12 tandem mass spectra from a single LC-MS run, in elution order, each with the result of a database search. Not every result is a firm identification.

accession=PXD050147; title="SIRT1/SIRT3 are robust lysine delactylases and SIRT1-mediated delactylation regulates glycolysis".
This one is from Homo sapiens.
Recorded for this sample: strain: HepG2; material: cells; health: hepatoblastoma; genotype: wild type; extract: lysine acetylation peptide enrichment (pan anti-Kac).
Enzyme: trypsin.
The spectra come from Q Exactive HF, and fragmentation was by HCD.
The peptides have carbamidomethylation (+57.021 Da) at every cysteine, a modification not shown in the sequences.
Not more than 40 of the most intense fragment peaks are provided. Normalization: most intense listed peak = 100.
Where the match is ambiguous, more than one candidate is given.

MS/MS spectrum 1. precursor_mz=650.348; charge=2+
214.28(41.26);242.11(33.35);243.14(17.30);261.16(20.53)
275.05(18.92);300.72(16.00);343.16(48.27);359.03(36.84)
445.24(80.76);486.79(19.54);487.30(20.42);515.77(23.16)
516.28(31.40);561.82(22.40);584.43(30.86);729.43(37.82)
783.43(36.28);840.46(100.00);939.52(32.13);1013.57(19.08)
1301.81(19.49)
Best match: TSATVGPK(ac)APSGGK
Confidence: 0.90
Alternatives: n/a
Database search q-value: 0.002
Taxon: Homo sapiens
Ion assignments:
214.28(41.26) n/a;242.11(33.35) b3-H2O;243.14(17.30) n/a;261.16(20.53) y3
275.05(18.92) n/a;300.72(16.00) n/a;343.16(48.27) b4-H2O;359.03(36.84) n/a
445.24(80.76) y5;486.79(19.54) n/a;487.30(20.42) n/a;515.77(23.16) n/a
516.28(31.40) y6;561.82(22.40) n/a;584.43(30.86) n/a;729.43(37.82) n/a
783.43(36.28) y8;840.46(100.00) y9;939.52(32.13) y10;1013.57(19.08) n/a
1301.81(19.49) n/a

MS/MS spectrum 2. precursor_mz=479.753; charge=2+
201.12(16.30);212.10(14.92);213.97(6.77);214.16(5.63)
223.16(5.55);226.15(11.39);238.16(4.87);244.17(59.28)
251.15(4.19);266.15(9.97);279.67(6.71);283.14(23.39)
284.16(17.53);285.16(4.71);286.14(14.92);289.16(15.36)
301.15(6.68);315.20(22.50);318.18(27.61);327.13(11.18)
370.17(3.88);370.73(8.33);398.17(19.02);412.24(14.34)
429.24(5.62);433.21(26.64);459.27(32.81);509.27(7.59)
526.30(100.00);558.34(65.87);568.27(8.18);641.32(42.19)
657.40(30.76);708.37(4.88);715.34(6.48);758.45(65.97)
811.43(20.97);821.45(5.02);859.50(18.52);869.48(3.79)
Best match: FK(ac)DPNAPK
Confidence: 0.99
Alternatives: n/a
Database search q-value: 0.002
Ion assignments:
201.12(16.30) n/a;212.10(14.92) int PN;213.97(6.77) n/a;214.16(5.63) n/a
223.16(5.55) n/a;226.15(11.39) y2-H2O;238.16(4.87) n/a;244.17(59.28) y2
251.15(4.19) n/a;266.15(9.97) n/a;279.67(6.71) n/a;283.14(23.39) int PNA
284.16(17.53) n/a;285.16(4.71) n/a;286.14(14.92) int K(ac)D;289.16(15.36) n/a
301.15(6.68) b2-NH3;315.20(22.50) y3;318.18(27.61) b2;327.13(11.18) int DPN
370.17(3.88) n/a;370.73(8.33) n/a;398.17(19.02) int DPNA;412.24(14.34) n/a
429.24(5.62) y4;433.21(26.64) b3;459.27(32.81) n/a;509.27(7.59) y5-NH3
526.30(100.00) y5;558.34(65.87) n/a;568.27(8.18) n/a;641.32(42.19) y6
657.40(30.76) n/a;708.37(4.88) n/a;715.34(6.48) b6;758.45(65.97) n/a
811.43(20.97) y7;821.45(5.02) n/a;859.50(18.52) n/a;869.48(3.79) n/a

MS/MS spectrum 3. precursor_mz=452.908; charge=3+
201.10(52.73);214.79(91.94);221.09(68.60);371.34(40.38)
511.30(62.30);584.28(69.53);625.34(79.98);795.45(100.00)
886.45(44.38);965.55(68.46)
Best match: YPMAVGLNK(ac)GHK
Confidence: 0.90
Alternatives: n/a
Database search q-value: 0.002
Taxon: Homo sapiens
Ion assignments:
201.10(52.73) n/a;214.79(91.94) n/a;221.09(68.60) n/a;371.34(40.38) n/a
511.30(62.30) y4;584.28(69.53) n/a;625.34(79.98) y5;795.45(100.00) y7
886.45(44.38) n/a;965.55(68.46) y9

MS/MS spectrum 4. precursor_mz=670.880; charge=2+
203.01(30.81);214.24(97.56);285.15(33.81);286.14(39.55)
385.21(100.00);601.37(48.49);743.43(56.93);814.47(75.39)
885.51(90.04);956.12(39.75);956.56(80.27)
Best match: VDK(ac)AAAAAAALQAK
Confidence: 0.90
Alternatives: n/a
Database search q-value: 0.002
Taxon: Homo sapiens
Ion assignments:
203.01(30.81) n/a;214.24(97.56) n/a;285.15(33.81) int AAAA;286.14(39.55) int DK(ac)
385.21(100.00) b3;601.37(48.49) y6;743.43(56.93) y8;814.47(75.39) y9
885.51(90.04) y10;956.12(39.75) n/a;956.56(80.27) y11

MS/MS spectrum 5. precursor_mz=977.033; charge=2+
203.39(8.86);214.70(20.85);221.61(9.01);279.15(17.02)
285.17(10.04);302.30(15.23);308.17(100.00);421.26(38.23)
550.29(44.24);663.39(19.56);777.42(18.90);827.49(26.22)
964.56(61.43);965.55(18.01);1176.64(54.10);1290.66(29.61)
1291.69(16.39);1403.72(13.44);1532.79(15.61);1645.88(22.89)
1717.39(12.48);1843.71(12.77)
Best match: K(ac)HLEINPDHPIVETLR
Confidence: 0.90
Alternatives: n/a
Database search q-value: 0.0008
Taxon: Homo sapiens
Ion assignments:
203.39(8.86) n/a;214.70(20.85) n/a;221.61(9.01) n/a;279.15(17.02) n/a
285.17(10.04) n/a;302.30(15.23) n/a;308.17(100.00) b2;421.26(38.23) b3
550.29(44.24) b4;663.39(19.56) b5;777.42(18.90) b6;827.49(26.22) y7
964.56(61.43) y8;965.55(18.01) n/a;1176.64(54.10) y10;1290.66(29.61) y11
1291.69(16.39) n/a;1403.72(13.44) n/a;1532.79(15.61) y13;1645.88(22.89) y14
1717.39(12.48) n/a;1843.71(12.77) n/a

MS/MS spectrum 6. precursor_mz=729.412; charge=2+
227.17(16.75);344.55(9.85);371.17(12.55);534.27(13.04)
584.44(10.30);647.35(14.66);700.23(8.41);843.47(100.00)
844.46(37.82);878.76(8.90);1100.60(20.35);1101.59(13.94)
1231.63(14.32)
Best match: ILMSK(ac)PVLSGGTGR
Confidence: 0.90
Alternatives: n/a
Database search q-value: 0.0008
Taxon: Homo sapiens
Ion assignments:
227.17(16.75) b2;344.55(9.85) n/a;371.17(12.55) n/a;534.27(13.04) y6
584.44(10.30) n/a;647.35(14.66) y7;700.23(8.41) n/a;843.47(100.00) y9
844.46(37.82) n/a;878.76(8.90) n/a;1100.60(20.35) y11;1101.59(13.94) n/a
1231.63(14.32) y12

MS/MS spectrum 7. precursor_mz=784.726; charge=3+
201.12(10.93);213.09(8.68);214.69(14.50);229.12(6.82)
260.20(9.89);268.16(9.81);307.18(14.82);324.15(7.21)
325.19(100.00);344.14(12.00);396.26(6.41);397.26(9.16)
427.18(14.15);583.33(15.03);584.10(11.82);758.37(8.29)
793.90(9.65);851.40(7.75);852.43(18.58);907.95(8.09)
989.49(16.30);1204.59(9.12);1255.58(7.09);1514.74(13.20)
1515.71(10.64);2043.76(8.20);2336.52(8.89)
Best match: GPK(ac)VDIDAPDVDVHGPDWHLK
Confidence: 0.90
Alternatives: n/a
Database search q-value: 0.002
Taxon: Homo sapiens
Ion assignments:
201.12(10.93) int DI-CO;213.09(8.68) int PD;214.69(14.50) n/a;229.12(6.82) int DI
260.20(9.89) y2;268.16(9.81) n/a;307.18(14.82) b3-H2O;324.15(7.21) int WH
325.19(100.00) b3;344.14(12.00) int DID;396.26(6.41) n/a;397.26(9.16) y3
427.18(14.15) int PDVD;583.33(15.03) y4;584.10(11.82) n/a;758.37(8.29) n/a
793.90(9.65) n/a;851.40(7.75) n/a;852.43(18.58) y7;907.95(8.09) n/a
989.49(16.30) y8;1204.59(9.12) n/a;1255.58(7.09) n/a;1514.74(13.20) y13
1515.71(10.64) n/a;2043.76(8.20) n/a;2336.52(8.89) n/a

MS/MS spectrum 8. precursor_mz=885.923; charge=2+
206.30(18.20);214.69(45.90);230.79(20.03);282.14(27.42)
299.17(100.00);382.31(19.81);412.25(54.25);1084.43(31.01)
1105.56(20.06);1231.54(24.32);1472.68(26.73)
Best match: K(ac)QIQFADDMQEFTK
Confidence: 0.60
Alternatives: n/a
Ion assignments:
206.30(18.20) n/a;214.69(45.90) n/a;230.79(20.03) n/a;282.14(27.42) b2-NH3
299.17(100.00) b2;382.31(19.81) n/a;412.25(54.25) b3;1084.43(31.01) n/a
1105.56(20.06) n/a;1231.54(24.32) y10;1472.68(26.73) y12

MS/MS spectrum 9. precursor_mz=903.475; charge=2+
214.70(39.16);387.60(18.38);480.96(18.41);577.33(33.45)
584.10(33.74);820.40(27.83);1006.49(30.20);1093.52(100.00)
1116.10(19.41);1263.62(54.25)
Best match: AIASSLK(ac)SWNETLTSR
Confidence: 0.90
Alternatives: n/a
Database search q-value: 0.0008
Taxon: Homo sapiens
Ion assignments:
214.70(39.16) n/a;387.60(18.38) n/a;480.96(18.41) n/a;577.33(33.45) y5
584.10(33.74) n/a;820.40(27.83) y7;1006.49(30.20) y8;1093.52(100.00) y9
1116.10(19.41) n/a;1263.62(54.25) y10

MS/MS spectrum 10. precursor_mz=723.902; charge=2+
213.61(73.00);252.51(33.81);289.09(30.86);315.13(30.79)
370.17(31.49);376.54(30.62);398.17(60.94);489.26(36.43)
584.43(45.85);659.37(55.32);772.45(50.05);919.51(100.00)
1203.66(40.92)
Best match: SGVGNIFIK(ac)NLDK
Confidence: 0.90
Alternatives: n/a
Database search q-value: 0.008
Ion assignments:
213.61(73.00) n/a;252.51(33.81) n/a;289.09(30.86) n/a;315.13(30.79) n/a
370.17(31.49) n/a;376.54(30.62) n/a;398.17(60.94) b5-NH3;489.26(36.43) y4
584.43(45.85) n/a;659.37(55.32) y5;772.45(50.05) y6;919.51(100.00) y7
1203.66(40.92) y10

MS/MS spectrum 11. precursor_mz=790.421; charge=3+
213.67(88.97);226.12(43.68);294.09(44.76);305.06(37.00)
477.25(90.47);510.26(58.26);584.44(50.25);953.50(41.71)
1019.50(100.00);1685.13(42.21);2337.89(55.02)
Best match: LIGDAAK(ac)NQVALNPQNTVFDAK
Confidence: 0.35
Alternatives: (ac)-LIGDAAKNQVALNPQNTVFDAK - 0.25
Ion assignments, taking the likeliest candidate:
213.67(88.97) n/a;226.12(43.68) int PQ;294.09(44.76) n/a;305.06(37.00) n/a
477.25(90.47) b9(2+);510.26(58.26) y9(2+);584.44(50.25) n/a;953.50(41.71) b9
1019.50(100.00) y9;1685.13(42.21) n/a;2337.89(55.02) n/a

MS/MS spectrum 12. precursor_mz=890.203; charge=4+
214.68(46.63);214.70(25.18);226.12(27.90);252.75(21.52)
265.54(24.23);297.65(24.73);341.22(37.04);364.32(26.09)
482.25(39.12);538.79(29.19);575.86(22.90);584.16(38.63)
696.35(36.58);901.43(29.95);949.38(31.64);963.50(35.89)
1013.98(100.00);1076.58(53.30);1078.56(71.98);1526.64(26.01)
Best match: K(ac)PGYHAPVALLNDIPQSTEQYDPFAEHRPPK
Confidence: 0.55
Alternatives: n/a
Ion assignments:
214.68(46.63) n/a;214.70(25.18) n/a;226.12(27.90) int PQ;252.75(21.52) n/a
265.54(24.23) n/a;297.65(24.73) n/a;341.22(37.04) y3;364.32(26.09) n/a
482.25(39.12) b9(2+);538.79(29.19) b10(2+);575.86(22.90) n/a;584.16(38.63) n/a
696.35(36.58) b6;901.43(29.95) y15(2+);949.38(31.64) n/a;963.50(35.89) b9
1013.98(100.00) y17(2+);1076.58(53.30) b10;1078.56(71.98) y9;1526.64(26.01) n/a